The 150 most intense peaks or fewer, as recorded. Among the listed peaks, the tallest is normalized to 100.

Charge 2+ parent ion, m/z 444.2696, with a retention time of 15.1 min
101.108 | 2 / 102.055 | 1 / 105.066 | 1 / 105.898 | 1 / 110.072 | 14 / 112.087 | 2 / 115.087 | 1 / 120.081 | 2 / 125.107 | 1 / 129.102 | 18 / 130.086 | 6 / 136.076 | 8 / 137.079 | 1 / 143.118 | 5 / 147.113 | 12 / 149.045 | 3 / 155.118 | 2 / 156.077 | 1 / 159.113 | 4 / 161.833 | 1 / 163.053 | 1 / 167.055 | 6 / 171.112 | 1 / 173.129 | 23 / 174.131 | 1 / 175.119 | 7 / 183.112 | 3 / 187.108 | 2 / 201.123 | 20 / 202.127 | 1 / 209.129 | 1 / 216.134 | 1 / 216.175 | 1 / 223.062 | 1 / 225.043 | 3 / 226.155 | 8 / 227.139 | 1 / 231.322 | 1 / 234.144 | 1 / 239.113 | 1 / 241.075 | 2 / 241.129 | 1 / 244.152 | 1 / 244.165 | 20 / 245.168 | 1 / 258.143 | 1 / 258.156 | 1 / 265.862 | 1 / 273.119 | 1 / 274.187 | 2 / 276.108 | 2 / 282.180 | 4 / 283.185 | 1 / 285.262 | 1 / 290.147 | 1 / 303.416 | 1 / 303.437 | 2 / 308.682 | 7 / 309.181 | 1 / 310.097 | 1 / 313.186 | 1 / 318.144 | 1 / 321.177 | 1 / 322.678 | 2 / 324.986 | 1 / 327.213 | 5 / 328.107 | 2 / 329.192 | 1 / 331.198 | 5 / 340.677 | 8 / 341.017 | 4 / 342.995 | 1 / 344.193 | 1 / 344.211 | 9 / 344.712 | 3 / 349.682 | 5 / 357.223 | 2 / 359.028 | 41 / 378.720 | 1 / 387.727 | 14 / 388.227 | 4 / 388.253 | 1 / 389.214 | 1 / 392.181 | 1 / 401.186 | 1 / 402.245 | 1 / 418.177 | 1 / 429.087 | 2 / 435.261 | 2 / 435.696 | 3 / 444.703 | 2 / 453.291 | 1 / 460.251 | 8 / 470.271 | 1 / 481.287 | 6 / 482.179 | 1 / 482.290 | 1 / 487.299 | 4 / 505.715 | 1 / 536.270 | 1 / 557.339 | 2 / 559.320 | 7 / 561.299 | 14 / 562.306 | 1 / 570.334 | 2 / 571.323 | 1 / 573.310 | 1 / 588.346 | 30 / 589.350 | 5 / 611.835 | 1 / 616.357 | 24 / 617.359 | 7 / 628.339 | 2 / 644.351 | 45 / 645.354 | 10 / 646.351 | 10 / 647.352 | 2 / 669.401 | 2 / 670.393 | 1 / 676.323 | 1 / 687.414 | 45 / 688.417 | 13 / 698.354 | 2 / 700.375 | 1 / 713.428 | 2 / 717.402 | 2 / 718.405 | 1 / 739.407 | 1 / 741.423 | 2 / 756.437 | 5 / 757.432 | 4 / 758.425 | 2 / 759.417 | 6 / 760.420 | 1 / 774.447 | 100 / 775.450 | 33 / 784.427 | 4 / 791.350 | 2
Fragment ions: {"147.113": "y1", "234.144": "y2", "331.198": "y3", "487.299": "y4", "244.152": "y4(2+)", "588.346": "y5", "687.414": "y6", "344.211": "y6(2+)", "774.447": "y7", "387.727": "y7(2+)", "201.123": "b2", "557.339": "b5", "741.423": "b7", "129.102": "y1-H2O", "130.086": "y1-NH3", "216.134": "y2-H2O", "313.186": "y3-H2O", "470.271": "y4-NH3", "570.334": "y5-H2O", "571.323": "y5-NH3", "669.401": "y6-H2O", "670.393": "y6-NH3", "756.437": "y7-H2O", "378.720": "y7-H2O(2+)", "183.112": "b2-H2O", "282.180": "b3-H2O", "173.129": "a2", "713.428": "a7", "435.261": "precursor-H2O(2+)", "159.113": "internal SV-CO", "187.108": "internal SV", "258.156": "internal TR", "357.223": "internal VTR", "101.108": "immonium K", "112.087": "immonium R-NH3", "174.131": "a2 M+1", "202.127": "b2 M+1", "283.185": "b3-H2O M+1", "344.712": "y6(2+) M+1", "388.227": "y7(2+) M+1", "589.350": "y5 M+1", "688.417": "y6 M+1", "775.450": "y7 M+1"}
Matches: {"ISVTRPSK": 0.99}
Mods: none
Theoretical neutral mass: 886.5236 Da
Matched intensity: 51%
Bonds covered: 7 of 7
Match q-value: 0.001
Observed mass: 886.525 Da
Residues whose order the peaks leave open: none

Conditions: Digestion of the proteins employed trypsin. The instrument was Q Exactive HF-X.